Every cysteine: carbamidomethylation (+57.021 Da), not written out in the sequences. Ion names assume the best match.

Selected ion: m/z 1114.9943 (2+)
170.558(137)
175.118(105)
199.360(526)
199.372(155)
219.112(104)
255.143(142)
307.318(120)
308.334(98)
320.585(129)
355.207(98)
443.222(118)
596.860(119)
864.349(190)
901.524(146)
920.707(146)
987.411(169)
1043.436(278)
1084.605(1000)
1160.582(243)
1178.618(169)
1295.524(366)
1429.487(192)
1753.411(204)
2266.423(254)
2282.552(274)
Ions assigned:
175.12  y1
864.35  y7
443.22  b4
255.14  y2-NH3
355.21  y3-CH4SO
1043.44  y10-CH4SO
1295.52  y12-CH4SO
What it could be:
* SLQNLSNLHDGADDENSM[Oxidation]PR (low, 60%)
* another sequence or form (low, 40%)
Neutral mass: 2227.974 Da

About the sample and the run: Organism: Schistosoma mansoni. Recorded for this sample: material: esophageal fragment of adult worm; time: adult, 45 days after mouse infection. The protein sample was treated with trypsin for digestion. Instrument for these spectra: Q Exactive HF.